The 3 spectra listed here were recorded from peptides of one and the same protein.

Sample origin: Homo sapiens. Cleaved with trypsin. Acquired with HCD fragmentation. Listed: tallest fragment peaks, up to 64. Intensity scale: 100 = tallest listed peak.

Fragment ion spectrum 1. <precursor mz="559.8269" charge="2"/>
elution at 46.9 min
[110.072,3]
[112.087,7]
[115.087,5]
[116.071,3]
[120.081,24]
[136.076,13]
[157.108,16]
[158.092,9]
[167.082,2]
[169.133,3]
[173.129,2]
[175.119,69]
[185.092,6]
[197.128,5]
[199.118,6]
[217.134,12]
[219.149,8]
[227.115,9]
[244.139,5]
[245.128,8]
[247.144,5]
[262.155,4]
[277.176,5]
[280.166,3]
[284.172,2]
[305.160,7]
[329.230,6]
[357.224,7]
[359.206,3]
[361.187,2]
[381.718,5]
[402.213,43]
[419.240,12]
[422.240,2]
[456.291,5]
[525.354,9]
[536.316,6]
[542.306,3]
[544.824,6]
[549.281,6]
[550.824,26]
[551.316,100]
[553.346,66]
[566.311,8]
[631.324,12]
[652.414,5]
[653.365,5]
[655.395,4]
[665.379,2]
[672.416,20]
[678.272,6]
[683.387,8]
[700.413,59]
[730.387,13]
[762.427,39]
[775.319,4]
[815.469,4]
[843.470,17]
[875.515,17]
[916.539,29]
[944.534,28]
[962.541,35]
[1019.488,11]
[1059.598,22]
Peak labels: 175.12 y1 | 419.24 y3 | 566.31 y4 | 665.38 y5 | 762.43 y6 | 381.72 y6^2 | 875.52 y7 | 962.54 y8 | 244.14 b2 | 357.22 b3 | 553.35 b5 | 277.18 b5^2 | 700.41 b6 | 944.53 b8 | 157.11 y1-18 | 158.09 y1-17 | 305.16 y2-17 | 402.21 y3-17 | 549.28 y4-17 | 227.12 b2-17 | 536.32 b5-17 | 683.39 b6-17 | 329.23 a3 | 525.35 a5 | 672.42 a6 | 916.54 a8 | 550.82 prec-18^2 | 551.32 prec-17^2 | 169.13 internal-PV-28 | 197.13 internal-PV | 217.13 internal-FP-28 | 219.15 internal-VF-28 | 245.13 internal-FP | 247.14 internal-VF | 112.09 Imm-R-17 | 120.08 Imm-F
Peptide: RSLPVFPFR
Probability correct: 99%

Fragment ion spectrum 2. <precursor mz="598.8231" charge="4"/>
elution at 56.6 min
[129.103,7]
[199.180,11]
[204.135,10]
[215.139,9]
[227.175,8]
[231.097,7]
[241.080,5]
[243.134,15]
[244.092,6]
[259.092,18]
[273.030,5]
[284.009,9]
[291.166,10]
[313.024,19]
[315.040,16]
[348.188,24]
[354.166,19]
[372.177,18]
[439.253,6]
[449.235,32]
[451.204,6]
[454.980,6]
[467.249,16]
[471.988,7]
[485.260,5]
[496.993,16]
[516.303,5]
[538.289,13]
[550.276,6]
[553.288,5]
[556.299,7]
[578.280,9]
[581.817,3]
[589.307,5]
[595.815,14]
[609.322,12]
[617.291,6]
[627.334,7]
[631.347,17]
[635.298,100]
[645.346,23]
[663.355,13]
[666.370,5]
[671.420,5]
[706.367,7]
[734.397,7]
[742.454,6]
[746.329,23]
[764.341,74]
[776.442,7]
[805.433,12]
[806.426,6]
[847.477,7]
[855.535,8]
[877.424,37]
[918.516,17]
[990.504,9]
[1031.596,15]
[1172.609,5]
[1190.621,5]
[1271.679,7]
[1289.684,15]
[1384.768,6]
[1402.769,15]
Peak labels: 204.14 y2 | 291.17 y3 | 348.19 y4 | 449.24 y5 | 578.28 y6 | 635.30 y7 | 764.34 y8 | 877.42 y9 | 990.50 y10 | 734.40 y14^2 | 259.09 b2 | 372.18 b3 | 485.26 b4 | 556.30 b5 | 627.33 b6 | 1190.62 b11 | 595.82 b11^2 | 1289.68 b12 | 645.35 b12^2 | 1402.77 b13 | 129.10 y1-18 | 617.29 y7-18 | 746.33 y8-18 | 241.08 b2-18 | 354.17 b3-18 | 467.25 b4-18 | 538.29 b5-18 | 609.32 b6-18 | 1172.61 b11-18 | 1271.68 b12-18 | 1384.77 b13-18 | 231.10 a2 | 199.18 internal-LL-28 | 215.14 internal-EL-28 | 227.18 internal-LL | 243.13 internal-EL | 451.20 internal-ANHQ
Peptide: EELLAAIANHQVLIIEGETGSGK
Probability correct: 99%

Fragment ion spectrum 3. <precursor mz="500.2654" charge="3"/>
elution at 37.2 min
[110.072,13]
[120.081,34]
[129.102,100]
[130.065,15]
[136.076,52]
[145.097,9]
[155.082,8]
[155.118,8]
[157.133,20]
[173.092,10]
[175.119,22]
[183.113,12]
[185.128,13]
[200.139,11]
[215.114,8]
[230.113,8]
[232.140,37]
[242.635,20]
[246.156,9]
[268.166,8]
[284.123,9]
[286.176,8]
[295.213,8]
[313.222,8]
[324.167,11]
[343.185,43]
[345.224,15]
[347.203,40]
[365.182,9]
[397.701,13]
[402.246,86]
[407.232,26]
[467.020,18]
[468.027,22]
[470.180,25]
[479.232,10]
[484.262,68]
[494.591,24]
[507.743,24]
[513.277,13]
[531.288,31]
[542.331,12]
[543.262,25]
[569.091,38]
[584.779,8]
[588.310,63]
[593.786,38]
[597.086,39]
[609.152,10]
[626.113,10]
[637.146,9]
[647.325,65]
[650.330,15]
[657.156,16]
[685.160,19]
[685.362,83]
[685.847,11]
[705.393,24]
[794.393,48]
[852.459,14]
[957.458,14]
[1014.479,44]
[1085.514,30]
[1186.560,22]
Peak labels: 175.12 y1 | 246.16 y2 | 347.20 y3 | 484.26 y4 | 242.64 y4^2 | 647.33 y5 | 324.17 y5^2 | 794.39 y6 | 397.70 y6^2 | 957.46 y7 | 479.23 y7^2 | 1014.48 y8 | 507.74 y8^2 | 1085.51 y9 | 543.26 y9^2 | 1186.56 y10 | 593.79 y10^2 | 650.33 y11^2 | 685.85 y12^2 | 200.14 b2 | 313.22 b3 | 542.33 b6 | 705.39 b7 | 852.46 b8 | 584.78 y10-18^2 | 183.11 b2-17 | 295.21 b3-18 | 494.59 prec-17^3 | 145.10 internal-TA-28 | 155.08 internal-TA-18 | 157.13 internal-AI-28 | 173.09 internal-TA | 185.13 internal-AI | 230.11 internal-TAG | 268.17 internal-AIT-18 | 286.18 internal-AIT | 110.07 Imm-H | 120.08 Imm-F | 136.08 Imm-Y
Peptide: KAITAGYFYHTAR
Probability correct: 99%

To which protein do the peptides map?
Pre-mRNA-splicing factor ATP-dependent RNA helicase DHX16 (DHX16, O60231).

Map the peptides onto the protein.
RSLPVFPFR (397-405), EELLAAIANHQVLIIEGETGSGK (406-428), KAITAGYFYHTAR (941-953).

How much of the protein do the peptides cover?
The coverage comes to 45 of 1041 residues, or 4%.